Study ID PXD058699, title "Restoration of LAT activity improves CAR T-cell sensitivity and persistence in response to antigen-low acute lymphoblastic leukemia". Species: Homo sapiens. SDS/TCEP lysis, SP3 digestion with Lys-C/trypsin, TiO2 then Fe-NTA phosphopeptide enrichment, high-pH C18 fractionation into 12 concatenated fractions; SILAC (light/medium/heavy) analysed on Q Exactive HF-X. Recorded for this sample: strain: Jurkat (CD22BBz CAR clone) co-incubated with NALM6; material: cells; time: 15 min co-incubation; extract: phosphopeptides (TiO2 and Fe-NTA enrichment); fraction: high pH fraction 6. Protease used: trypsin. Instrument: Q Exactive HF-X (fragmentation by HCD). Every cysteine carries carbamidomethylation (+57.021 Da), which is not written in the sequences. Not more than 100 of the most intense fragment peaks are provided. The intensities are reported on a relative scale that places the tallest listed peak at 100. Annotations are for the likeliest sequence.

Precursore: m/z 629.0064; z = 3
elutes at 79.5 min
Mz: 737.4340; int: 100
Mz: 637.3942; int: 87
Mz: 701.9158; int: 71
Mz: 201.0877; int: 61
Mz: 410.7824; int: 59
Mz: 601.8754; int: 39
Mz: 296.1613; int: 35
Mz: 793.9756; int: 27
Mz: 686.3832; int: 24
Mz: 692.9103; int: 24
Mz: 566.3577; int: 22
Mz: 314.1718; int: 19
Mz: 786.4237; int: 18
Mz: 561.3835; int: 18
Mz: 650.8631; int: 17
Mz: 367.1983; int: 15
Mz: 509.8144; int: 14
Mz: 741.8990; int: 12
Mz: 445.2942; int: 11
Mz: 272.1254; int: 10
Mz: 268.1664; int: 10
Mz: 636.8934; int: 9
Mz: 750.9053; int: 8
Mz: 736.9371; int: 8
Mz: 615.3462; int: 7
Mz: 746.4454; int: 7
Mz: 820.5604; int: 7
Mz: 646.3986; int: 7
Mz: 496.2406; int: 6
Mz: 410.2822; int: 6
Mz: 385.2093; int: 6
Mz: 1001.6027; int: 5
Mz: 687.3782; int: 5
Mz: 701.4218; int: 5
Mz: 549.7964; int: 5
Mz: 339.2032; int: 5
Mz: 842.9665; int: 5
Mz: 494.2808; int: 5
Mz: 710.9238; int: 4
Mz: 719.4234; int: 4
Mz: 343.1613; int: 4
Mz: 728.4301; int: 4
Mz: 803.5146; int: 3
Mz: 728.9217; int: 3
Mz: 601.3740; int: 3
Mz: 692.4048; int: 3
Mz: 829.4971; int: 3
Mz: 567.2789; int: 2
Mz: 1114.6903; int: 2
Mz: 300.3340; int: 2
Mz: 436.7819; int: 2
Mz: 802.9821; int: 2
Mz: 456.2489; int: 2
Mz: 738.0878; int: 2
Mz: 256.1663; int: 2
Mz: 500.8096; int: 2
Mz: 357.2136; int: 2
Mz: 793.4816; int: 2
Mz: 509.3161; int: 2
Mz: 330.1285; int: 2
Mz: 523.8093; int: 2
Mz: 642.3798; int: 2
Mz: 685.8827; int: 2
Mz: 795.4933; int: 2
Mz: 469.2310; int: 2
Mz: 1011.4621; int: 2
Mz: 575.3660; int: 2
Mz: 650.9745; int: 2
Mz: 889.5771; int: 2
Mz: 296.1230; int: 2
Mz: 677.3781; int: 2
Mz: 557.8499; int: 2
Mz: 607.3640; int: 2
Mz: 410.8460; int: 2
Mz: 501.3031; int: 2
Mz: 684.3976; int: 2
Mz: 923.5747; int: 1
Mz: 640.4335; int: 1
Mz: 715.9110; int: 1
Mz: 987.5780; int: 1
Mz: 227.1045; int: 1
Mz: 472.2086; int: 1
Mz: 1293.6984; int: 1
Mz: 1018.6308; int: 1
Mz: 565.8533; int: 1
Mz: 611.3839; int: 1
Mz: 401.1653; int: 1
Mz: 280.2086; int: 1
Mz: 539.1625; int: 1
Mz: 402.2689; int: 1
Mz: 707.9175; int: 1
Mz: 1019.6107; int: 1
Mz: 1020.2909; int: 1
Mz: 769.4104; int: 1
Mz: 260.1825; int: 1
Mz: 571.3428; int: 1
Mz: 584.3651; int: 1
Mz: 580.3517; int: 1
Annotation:
  201.0877 b2
  256.1663 int. ALA
  260.1825 int. PR(+6.02)
  272.1254 int. AEA
  280.2086 y2
  296.1613 b3-H2O
  314.1718 b3
  343.1613 int. AEAA
  357.2136 a4
  367.1983 b4-H2O
  385.2093 b4
  402.2689 y7-NH3 2+
  410.7824 y7 2+
  445.2942 y8-H3PO4 2+
  494.2808 y8 2+
  496.2406 b5-H2O
  509.8144 y9-H3PO4 2+
  549.7964 y9-H2O 2+
  561.3835 y5
  566.3577 y10-H3PO4 2+
  567.2789 b6-H2O
  601.8754 y11-H3PO4 2+
  615.3462 y10 2+
  637.3942 y12-H3PO4 2+
  650.8631 y11 2+
  677.3781 y12-H2O 2+
  686.3832 y12 2+
  701.9158 y13-H3PO4 2+
  737.4340 y14-H3PO4 2+
  741.8990 y13-H2O 2+
  750.9053 y13 2+
  769.4104 b8
  786.4237 y14 2+
  793.9756 y15-H3PO4 2+
  820.5604 y7
  829.4971 y16-H3PO4 2+
  842.9665 y15 2+
  889.5771 y8-H3PO4
  1018.6308 y9-H3PO4
Peptide call: EALAEAALES(+79.97)PR(+6.02)PALVR(+6.02)
Match confidence: 0.99
Alternative assignments: -
Molecular formula: C66[13C]12H134N23O28P; Theoretical neutral mass: 1883.9909 Da; Backbone bonds with an ion: 11 of 16; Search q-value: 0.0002; From protein: Na(+)/H(+) exchange regulatory cofactor NHE-RF1 (NHERF1, O14745); Protein positions: 271-287; Measured neutral mass: 1883.997 Da; Order not fixed by the main ion series: E1-A2, P11-R12, P13-L15, V16-R17